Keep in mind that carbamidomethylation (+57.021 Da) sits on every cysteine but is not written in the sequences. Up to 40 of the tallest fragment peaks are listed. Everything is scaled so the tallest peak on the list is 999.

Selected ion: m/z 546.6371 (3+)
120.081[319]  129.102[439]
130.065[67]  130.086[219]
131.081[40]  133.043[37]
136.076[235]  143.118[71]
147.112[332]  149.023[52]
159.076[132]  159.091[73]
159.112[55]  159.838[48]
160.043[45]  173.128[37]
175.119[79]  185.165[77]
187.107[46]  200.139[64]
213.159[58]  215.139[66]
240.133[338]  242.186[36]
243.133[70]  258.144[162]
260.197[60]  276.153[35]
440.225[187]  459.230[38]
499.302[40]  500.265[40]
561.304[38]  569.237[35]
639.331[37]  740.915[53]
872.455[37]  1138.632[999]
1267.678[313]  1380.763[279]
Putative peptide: ASVLEPGRPASAGNALK
Match confidence: 0.90
Mods: none; Molecular formula: C70H120N22O23; Mass error: -0.1 ppm; Explained intensity: 74%; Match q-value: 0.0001; Source protein: Reticulon-4 receptor (RTN4R, Q9BZR6); Location: 344-360; Residues the ladder does not order: A1-S2, P6-A15
Fragment ions: y1 at 147.112, y2 at 260.197, y12 at 1138.632, y13 at 1267.678, y14 at 1380.763, b2 at 159.076, b3 at 258.144, b5 at 500.265, y1-18 at 129.102, y1-17 at 130.086, y2-18 at 242.186, y12-17^2+ at 561.304, b3-18 at 240.133, a2 at 131.081, internal SV-28 at 159.112, internal VL-28 at 185.165, internal SV at 187.107, internal VL at 213.159, internal LE-28 at 215.139, internal LE at 243.133, internal EPGR at 440.225

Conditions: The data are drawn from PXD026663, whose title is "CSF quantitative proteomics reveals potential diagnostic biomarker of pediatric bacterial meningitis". In terms of species, the sample is from Homo sapiens. Label-free proteomics of cerebrospinal fluid from children with bacterial meningitis, viral meningitis and non-infected hospital controls. The aim is to find proteins that distinguish bacterial meningitis from the other groups as diagnostic biomarkers. Sample conditions: material: cerebrospinal fluid. Proteolysis was carried out with trypsin. Acquired on Q Exactive. Fragment peaks have been charge-reduced to 1+ wherever their charge could be determined.